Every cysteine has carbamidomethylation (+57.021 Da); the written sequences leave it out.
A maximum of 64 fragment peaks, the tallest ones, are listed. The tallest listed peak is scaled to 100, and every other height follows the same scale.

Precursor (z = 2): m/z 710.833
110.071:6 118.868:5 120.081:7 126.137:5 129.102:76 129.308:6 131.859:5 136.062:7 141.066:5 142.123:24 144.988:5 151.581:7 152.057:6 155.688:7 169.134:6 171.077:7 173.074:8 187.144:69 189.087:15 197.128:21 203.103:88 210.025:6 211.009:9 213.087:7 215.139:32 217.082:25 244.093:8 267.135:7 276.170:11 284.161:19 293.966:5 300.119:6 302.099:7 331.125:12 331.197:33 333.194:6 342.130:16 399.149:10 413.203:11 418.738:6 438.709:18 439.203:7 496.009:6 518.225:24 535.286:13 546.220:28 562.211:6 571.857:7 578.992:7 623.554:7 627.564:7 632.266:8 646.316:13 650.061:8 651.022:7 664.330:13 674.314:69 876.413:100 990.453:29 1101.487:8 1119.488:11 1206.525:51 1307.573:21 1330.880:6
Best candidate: ITSENPDEGFKPS
Estimated confidence: 0.99
PTMs: none
Elemental formula: C61H93N15O24
Cleavages seen: 9 of 12
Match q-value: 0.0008
Measured neutral mass: 1419.651 Da
Peptide ends: one end was not made by the enzyme
Residues the ladder does not order: P6-D7, G9-F10, P12-S13
Fragment annotation: 120.081 is F immonium | 171.077 is internal TS-H2O | 187.144 is a2 | 189.087 is internal TS | 197.128 is b2-H2O | 203.103 is y2 | 213.087 is internal PD | 215.139 is b2 | 217.082 is internal SE | 244.093 is internal EN | 276.170 is internal FK | 284.161 is b3-H2O | 302.099 is internal DEG | 331.125 is internal SEN | 331.197 is y3 | 333.194 is internal GFK | 342.130 is internal PDE | 399.149 is internal PDEG | 413.203 is b4-H2O | 438.709 is y8^2+ | 535.286 is y5 | 546.220 is internal PDEGF | 646.316 is y6-H2O | 664.330 is y6 | 674.314 is internal PDEGFK | 876.413 is y8 | 990.453 is y9 | 1101.487 is y10-H2O | 1119.488 is y10 | 1206.525 is y11 | 1307.573 is y12

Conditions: Species: Homo sapiens. Sample details: strain: HEK293T; material: cell lysate pulldown; extract: neutravidin affinity pulldown. Proteins were proteolysed with trypsin. Data acquired on Orbitrap Exploris 480. The software merged each recognised isotope cluster into one peak at charge 1.